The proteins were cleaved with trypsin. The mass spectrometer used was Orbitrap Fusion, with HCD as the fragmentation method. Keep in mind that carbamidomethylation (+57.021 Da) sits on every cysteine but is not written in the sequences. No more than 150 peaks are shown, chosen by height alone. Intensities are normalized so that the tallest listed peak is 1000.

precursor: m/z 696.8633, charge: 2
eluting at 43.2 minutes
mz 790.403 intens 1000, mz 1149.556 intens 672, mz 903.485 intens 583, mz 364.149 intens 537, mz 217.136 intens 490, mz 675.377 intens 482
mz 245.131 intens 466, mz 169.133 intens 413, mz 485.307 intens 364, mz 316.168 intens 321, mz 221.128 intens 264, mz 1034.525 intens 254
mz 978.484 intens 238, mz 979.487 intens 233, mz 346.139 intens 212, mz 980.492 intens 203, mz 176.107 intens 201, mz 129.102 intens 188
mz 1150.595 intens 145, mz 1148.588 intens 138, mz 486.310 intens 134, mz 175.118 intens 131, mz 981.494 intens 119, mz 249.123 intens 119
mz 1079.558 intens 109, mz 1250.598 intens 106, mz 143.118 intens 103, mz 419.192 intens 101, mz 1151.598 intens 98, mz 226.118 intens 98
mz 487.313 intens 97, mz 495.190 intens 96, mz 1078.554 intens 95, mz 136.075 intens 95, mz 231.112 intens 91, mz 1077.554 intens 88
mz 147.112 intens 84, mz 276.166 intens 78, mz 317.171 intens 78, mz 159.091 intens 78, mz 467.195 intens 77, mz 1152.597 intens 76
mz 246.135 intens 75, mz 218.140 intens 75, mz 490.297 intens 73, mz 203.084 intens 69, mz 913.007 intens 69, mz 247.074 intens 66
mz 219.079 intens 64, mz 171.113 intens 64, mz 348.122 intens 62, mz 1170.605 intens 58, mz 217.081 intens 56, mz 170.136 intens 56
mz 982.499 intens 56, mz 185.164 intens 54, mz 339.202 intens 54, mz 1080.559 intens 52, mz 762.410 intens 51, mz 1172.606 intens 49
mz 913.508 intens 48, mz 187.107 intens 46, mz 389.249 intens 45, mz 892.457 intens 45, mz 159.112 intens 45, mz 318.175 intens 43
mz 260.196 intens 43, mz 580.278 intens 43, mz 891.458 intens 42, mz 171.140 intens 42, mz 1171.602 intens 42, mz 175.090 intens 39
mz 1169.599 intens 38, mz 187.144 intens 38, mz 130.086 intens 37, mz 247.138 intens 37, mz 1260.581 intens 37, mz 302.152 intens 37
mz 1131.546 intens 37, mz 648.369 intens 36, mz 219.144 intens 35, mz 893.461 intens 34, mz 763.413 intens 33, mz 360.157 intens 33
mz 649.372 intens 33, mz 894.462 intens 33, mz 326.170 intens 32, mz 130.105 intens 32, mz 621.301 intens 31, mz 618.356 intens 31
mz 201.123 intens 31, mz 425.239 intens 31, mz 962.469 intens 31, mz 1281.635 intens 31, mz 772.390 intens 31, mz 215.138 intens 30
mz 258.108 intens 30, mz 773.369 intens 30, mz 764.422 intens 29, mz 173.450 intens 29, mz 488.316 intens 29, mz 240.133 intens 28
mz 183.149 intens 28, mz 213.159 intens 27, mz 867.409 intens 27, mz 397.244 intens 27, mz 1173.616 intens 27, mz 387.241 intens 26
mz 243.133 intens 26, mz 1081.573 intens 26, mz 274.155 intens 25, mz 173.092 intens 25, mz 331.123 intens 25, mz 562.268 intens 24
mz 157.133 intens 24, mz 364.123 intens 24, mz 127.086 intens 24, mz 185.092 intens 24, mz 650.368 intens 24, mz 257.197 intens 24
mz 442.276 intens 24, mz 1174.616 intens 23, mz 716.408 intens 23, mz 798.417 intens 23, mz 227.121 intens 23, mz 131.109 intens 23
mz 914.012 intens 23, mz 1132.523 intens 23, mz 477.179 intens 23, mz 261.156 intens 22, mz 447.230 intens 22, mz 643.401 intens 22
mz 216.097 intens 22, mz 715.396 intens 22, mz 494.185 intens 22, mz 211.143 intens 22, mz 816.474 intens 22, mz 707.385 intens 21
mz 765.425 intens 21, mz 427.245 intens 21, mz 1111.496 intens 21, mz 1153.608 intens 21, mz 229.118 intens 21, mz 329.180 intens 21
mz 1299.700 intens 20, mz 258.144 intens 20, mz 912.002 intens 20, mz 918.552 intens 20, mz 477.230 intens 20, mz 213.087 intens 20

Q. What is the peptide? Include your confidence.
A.
- LMAVSENYPQLK [high, 99%]

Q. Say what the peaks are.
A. 129.102 y1-H2O | 130.086 y1-NH3 | 130.105 y1-H2O M+1 | 136.075 imm Y | 147.112 y1 | 217.136 a2 | 218.140 a2 M+1 | 240.133 internal AVS-H2O | 245.131 b2 | 246.135 b2 M+1 | 258.144 internal AVS | 260.196 y2 | 302.152 internal MAV | 316.168 b3 | 317.171 b3 M+1 | 331.123 internal SEN | 339.202 internal PQL | 485.307 y4 | 486.310 y4 M+1 | 494.185 internal SENY | 648.369 y5 | 762.410 y6 | 763.413 y6 M+1 | 764.422 y6 M+2 | 765.425 y6 M+3 | 891.458 y7 | 892.457 y7 M+1 | 893.461 y7 M+2 | 894.462 y7 M+3 | 978.484 y8 | 979.487 y8 M+1 | 980.492 y8 M+2 | 981.494 y8 M+3 | 1077.554 y9 | 1078.554 y9 M+1 | 1079.558 y9 M+2 | 1080.559 y9 M+3 | 1148.588 y10

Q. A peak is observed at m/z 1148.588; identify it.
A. The peak at m/z 1148.588 belongs to y10, i.e. the last 10 residues (AVSENYPQLK), charge 1+.